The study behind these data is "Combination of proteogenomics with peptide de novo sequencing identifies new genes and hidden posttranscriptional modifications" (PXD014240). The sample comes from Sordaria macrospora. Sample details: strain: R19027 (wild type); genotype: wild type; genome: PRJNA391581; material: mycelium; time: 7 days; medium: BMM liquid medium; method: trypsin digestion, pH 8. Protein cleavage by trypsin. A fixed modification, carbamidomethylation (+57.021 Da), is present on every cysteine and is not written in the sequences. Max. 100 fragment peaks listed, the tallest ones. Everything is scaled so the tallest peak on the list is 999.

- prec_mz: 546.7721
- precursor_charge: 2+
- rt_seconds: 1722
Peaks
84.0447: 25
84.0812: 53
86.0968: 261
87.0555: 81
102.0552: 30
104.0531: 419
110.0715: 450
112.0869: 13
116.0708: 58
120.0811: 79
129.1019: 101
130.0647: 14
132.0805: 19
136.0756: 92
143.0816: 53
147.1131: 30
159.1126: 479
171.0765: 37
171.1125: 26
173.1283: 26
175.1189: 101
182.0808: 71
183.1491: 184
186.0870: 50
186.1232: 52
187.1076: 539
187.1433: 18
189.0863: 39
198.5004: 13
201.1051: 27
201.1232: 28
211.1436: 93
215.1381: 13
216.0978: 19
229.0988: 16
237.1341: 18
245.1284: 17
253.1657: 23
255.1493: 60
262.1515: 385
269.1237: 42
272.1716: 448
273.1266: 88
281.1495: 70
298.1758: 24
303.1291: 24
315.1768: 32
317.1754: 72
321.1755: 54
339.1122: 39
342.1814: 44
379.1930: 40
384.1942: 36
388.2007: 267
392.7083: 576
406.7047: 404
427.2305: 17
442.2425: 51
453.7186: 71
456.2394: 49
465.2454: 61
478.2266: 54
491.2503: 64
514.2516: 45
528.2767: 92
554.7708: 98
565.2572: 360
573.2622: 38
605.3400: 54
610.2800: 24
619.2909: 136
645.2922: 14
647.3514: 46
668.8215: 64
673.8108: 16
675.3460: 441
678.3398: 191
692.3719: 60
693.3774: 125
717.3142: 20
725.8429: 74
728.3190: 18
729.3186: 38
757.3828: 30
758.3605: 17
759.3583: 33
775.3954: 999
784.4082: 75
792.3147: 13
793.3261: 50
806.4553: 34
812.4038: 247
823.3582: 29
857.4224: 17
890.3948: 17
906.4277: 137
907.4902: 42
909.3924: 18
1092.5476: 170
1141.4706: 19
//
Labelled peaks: y1 = 175.1189, y2 = 262.1515, y4 = 478.2266, y5 = 565.2572, y6 = 678.3398, y7 = 775.3954, y7^2 = 388.2007, y8 = 906.4277, y8^2 = 453.7186, b2 = 187.1076, b5 = 528.2767, y2-17 = 245.1284, y7-18 = 757.3828, y7-17 = 758.3605, y7-18^2 = 379.1930, a2 = 159.1126, int. ST-18 = 171.0765, int. LS-28 = 173.1283, int. PL-28 = 183.1491, int. ST = 189.0863, int. MP-28 = 201.1051, int. LS = 201.1232, int. PL = 211.1436, int. MP = 229.0988, int. PLS = 298.1758, int. MPL = 342.1814, int. PLSTD = 514.2516, L/I immonium = 86.0968, M immonium = 104.0531, R-17 immonium = 112.0869
Top candidate: SVMPLSTDSR (0.99)
Modifications: none
Molecular formula: C44H77N13O17S
Monoisotopic mass: 1091.5281 Da
Precursor mass error: +1.4 ppm
Backbone bonds with an ion: 7 of 9
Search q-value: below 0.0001
Neutral mass: 1091.530 Da
Order taken from the database: S1-V2, T7-D8